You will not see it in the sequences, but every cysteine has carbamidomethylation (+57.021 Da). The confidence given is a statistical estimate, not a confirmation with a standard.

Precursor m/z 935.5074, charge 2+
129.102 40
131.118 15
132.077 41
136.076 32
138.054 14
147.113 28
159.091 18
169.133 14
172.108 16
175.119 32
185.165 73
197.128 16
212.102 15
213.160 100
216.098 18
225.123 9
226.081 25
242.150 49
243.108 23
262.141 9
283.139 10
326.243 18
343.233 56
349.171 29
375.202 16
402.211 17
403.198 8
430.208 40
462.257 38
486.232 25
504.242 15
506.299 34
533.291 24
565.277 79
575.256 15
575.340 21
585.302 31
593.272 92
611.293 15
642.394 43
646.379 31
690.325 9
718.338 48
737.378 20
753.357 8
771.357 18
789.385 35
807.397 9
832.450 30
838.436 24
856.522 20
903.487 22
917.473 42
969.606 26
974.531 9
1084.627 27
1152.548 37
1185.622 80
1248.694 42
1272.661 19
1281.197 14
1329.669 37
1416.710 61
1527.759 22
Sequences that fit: {"VILQSGSPNAAWAILSDK": "near certain"}
PTMs: none
Elemental formula: C84H136N22O26
Calculated mass: 1868.9996 Da
Precursor mass error: +0.3 ppm
Cleavages seen: 15 of 17
Taxon: Dreissena polymorpha
Measured neutral mass: 1869.000 Da
Explained peaks: 147.113 y1; 262.141 y2; 349.171 y3; 462.257 y4; 575.340 y5; 646.379 y6; 832.450 y7; 903.487 y8; 974.531 y9; 1185.622 y11; 1272.661 y12; 1329.669 y13; 1416.710 y14; 213.160 b2; 326.243 b3; 129.102 y1-H2O; 1527.759 y15-NH3; 185.165 a2; 283.139 int(PNA); 611.293 int(PNAAWA); 159.091 imm(W)

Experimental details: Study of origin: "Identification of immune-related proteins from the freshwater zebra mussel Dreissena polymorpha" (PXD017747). Taxon: Dreissena polymorpha. Protein cleavage by trypsin. Tandem mass spectra were obtained on Q Exactive HF.